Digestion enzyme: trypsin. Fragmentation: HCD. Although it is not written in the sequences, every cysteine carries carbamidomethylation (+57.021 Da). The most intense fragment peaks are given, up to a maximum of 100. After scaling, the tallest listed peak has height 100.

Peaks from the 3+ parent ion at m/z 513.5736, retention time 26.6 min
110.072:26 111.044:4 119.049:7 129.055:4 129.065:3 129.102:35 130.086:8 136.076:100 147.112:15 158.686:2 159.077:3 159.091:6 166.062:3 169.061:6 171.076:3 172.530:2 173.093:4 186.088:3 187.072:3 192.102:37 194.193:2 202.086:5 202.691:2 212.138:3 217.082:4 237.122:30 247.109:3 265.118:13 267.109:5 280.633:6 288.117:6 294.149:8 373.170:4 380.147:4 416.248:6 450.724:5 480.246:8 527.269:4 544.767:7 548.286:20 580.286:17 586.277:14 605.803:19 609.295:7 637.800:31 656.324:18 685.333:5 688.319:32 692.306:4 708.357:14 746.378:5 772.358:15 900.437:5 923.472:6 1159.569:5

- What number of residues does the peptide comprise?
  Its length is 13 residues.

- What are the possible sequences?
  #1 YTDATSKYESVM(ox)K: 99%

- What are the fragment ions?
  147.112	y1
294.149	y2
480.246	y4
609.295	y5
772.358	y6
900.437	y7
450.724	y7++
544.767	y9++
1159.569	y10
580.286	y10++
637.800	y11++
688.319	y12++
265.118	b2
380.147	b3
129.102	y1-H2O
130.086	y1-NH3
416.248	y4-CH4SO
708.357	y6-CH4SO
548.286	y10-CH4SO++
605.803	y11-CH4SO++
656.324	y12-CH4SO++
247.109	b2-H2O
237.122	a2
159.077	int(DA-CO)
173.093	int(AT)
187.072	int(DA)
217.082	int(TD)
288.117	int(TDA)
136.076	Imm-Y